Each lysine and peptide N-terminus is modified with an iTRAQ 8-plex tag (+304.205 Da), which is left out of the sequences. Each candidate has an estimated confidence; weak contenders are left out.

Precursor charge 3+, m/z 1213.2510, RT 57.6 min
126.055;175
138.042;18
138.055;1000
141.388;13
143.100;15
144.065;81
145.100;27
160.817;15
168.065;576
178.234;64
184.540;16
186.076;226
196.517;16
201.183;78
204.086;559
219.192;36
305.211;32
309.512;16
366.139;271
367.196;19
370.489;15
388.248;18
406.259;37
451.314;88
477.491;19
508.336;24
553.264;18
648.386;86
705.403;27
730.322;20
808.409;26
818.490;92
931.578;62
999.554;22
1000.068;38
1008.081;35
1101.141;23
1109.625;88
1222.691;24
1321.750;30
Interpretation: TLEGILYQVEN(HexNAc4Hex5)K
Conf.: 90%
PTMs: an N-glycan of composition HexNAc4Hex5 on N11
Molecular formula: C139[13C]14H253N25[15N]2O72
Theoretical neutral mass: 3636.7376 Da
Precursor mass error: -1.8 ppm
Share of listed intensity explained: 82%
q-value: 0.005
Precursor neutral mass: 3636.731 Da
Fragment assignments: HexNAc fragment 138.055, HexNAc fragment 144.065, HexNAc-2H2O 168.065, HexNAc-H2O 186.076, HexNAc 204.086, whole tag 305.211, HexHexNAc 366.139, b1 406.259, y1 451.314, b3 648.386, b4 705.403, b5 818.490, b6 931.578, Y0++ 1008.081, Y1++ 1109.625, b8 1222.691, b9 1321.750

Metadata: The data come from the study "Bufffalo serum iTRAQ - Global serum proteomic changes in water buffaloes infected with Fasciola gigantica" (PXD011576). Source species: Bos taurus. The study examines how infection with the liver fluke Fasciola gigantica changes the serum proteome of water buffaloes, in search of diagnostic biomarkers. Infected and mock-infected buffaloes were sampled at 3, 42 and 70 days post-infection, and pooled serum samples were compared by iTRAQ 8-plex labelling. Selected proteins were then validated by PRM. Sample conditions: material: serum; extract: abundant protein depletion (ProteoMiner), tryptic peptides. For digestion, trypsin was used. Fragmentation: HCD; instrument: LTQ Orbitrap.